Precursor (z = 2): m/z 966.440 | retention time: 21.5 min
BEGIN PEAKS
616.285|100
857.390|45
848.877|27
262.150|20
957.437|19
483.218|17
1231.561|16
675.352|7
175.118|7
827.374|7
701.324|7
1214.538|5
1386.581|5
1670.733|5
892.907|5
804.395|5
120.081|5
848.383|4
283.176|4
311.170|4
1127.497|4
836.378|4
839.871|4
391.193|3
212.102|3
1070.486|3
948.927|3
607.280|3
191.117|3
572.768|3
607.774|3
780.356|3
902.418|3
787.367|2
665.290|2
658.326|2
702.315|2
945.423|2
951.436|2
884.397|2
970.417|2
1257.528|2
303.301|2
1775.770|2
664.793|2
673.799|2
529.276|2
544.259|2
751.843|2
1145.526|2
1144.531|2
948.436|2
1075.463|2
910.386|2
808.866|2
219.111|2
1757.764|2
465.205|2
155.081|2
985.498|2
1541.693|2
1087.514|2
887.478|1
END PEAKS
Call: FAPGGVGDSGPGEEQRESR (confidence 0.99)
Mods: none
Formula: C79H122N26O31
Monoisotopic mass: 1930.8769 Da
Source protein: Sestrin-2 (SESN2, P58004)
Location: 18-36
Species: Homo sapiens
Neutral mass: 1930.865 Da
Explained peaks:
120.081	Imm-F
155.081	PG internal
175.118	y1
191.117	a2
212.102	PGG internal
219.111	b2
262.150	y2
311.170	PGGV internal
391.193	y3
483.218	PGGVGD internal
529.276	b6
544.259	y9^2
572.768	y10^2
607.280	y11-H2O^2
607.774	y11-NH3^2
616.285	y11^2
658.326	y5-NH3
664.793	y12-H2O^2
665.290	y12-NH3^2
673.799	y12^2
675.352	y5
701.324	b8
702.315	y13^2
751.843	y14^2
780.356	y15^2
787.367	y6-NH3
804.395	y6
808.866	y16^2
827.374	b10-H2O
848.383	y17-H2O^2
848.877	y17-NH3^2
857.390	y17^2
884.397	y18-NH3^2
892.907	y18^2
957.437	precursor-H2O^2
1070.486	y9-NH3
1087.514	y9
1127.497	y10-NH3
1144.531	y10
1145.526	y10 iso1
1214.538	y11-NH3
1231.561	y11
1257.528	b14
1386.581	y13-NH3
1541.693	b16
1670.733	b17
1757.764	b18

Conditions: This one is from Homo sapiens. Sample conditions: strain: HEK293; material: cells; extract: total proteome; method: SILAC labelling; fraction: 08. Proteins were subjected to digestion with trypsin. The technique used to fragment the peptides was HCD.